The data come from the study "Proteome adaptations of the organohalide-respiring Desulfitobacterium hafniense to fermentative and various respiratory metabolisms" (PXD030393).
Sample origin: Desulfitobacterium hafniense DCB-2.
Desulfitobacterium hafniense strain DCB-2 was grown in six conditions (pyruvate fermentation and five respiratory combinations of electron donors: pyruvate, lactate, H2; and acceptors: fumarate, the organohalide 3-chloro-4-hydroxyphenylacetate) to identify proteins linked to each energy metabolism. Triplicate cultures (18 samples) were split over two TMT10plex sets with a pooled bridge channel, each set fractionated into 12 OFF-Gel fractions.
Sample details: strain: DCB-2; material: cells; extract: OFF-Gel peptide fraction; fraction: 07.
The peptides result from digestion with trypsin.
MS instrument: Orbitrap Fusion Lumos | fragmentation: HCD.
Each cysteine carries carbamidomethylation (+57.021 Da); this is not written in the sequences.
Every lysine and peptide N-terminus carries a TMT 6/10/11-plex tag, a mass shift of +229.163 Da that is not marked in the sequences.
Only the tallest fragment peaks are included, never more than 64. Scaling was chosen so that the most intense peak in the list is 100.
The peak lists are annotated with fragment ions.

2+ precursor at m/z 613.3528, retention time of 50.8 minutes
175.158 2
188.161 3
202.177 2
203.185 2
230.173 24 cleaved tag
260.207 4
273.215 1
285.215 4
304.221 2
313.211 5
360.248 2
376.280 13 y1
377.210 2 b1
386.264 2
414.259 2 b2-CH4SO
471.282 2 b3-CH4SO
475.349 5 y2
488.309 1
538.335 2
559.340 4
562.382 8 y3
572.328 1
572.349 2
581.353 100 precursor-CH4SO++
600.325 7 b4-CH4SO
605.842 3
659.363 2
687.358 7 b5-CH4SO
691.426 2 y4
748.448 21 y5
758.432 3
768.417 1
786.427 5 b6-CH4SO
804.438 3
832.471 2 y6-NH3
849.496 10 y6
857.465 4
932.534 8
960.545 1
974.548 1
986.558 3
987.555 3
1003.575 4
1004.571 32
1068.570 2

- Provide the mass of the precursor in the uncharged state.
  By the relation M = (m/z − 1.00728) × 2, M is 1224.691 Da.

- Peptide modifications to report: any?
  Yes. On the peptide: oxidation on M1.

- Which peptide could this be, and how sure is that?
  {"M[Oxidation]TGESVK": 0.99}

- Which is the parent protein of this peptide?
  Extracellular solute-binding protein family 5 (Dhaf_0337, B8G0Y5), residues 117 to 123.

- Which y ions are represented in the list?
  y1, y2, y3, y4, y5 and y6.